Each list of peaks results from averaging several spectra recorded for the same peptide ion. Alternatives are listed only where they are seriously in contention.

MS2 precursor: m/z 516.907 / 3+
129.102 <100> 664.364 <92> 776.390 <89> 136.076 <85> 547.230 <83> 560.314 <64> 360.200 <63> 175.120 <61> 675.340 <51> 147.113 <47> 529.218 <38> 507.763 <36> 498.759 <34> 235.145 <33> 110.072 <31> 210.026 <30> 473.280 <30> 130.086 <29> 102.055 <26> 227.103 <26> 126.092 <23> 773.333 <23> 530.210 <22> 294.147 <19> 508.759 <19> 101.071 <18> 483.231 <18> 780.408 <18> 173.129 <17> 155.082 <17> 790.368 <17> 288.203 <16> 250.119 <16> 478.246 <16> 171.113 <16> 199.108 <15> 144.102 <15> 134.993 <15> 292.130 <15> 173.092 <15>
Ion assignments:
mz,ion
175.120,y1 +R
360.200,y3 +AN
473.280,y4 +I
560.314,y5 +S
675.340,y6 +D
776.390,y7 +T
547.230,b4
773.333,b6 +PE
483.231,b4-CH4SO
529.218,b4-H2O
530.210,b4-NH3
102.055,a1
Likeliest peptide: ERM(ox)NPETDSIANR (99%)
Formula: C60H101N21O25S; Matched intensity: 41%; Order taken from the database: E1-N4, P5-E6, A11-N12

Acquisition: Species of origin: Escherichia coli. The data were collected using HCD fragmentation.